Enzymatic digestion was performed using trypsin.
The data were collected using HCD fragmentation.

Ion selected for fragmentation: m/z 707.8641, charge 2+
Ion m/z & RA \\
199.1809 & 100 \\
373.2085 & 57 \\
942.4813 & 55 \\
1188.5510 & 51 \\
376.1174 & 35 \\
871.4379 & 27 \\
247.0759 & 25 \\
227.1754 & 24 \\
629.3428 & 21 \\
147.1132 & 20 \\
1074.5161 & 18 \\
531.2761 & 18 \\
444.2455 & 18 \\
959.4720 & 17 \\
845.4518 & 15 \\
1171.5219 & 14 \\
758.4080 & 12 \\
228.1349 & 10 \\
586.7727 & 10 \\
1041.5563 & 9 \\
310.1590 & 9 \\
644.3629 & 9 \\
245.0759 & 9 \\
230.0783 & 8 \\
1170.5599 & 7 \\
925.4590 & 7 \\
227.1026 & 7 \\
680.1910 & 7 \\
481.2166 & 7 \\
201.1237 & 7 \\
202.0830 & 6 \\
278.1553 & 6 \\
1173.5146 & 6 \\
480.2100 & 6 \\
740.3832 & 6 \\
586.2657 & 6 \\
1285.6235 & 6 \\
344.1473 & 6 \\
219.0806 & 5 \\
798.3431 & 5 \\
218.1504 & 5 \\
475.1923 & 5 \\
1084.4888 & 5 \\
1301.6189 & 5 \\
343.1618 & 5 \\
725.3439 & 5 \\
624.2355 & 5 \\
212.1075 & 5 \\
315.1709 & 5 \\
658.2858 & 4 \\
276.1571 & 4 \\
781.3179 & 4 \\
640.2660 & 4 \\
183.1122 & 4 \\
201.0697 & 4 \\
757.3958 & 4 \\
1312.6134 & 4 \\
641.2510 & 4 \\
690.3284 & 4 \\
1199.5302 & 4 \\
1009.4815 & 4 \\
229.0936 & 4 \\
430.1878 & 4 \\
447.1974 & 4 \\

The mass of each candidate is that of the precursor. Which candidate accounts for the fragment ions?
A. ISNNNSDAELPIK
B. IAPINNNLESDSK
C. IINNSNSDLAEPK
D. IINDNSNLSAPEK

Best fit: D

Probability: 99%
Annotated peaks: {"y1": 147.1132, "y2": 276.1571, "y3": 373.2085, "y4": 444.2455, "y5": 531.2761, "y6": 644.3629, "y7": 758.4080, "y8": 845.4518, "y9": 959.4720, "y10": 1074.5161, "y11": 1188.5510, "y12": 1301.6189, "b2": 227.1754, "y7-18": 740.3832, "y11-18": 1170.5599, "y11-17": 1171.5219, "y11-17(2+)": 586.2657, "a2": 199.1809, "int. LS-18": 183.1122, "int. LS": 201.1237, "int. NS": 202.0830, "int. PE": 227.1026, "int. IN": 228.1349, "int. ND": 230.0783, "int. IND": 343.1618}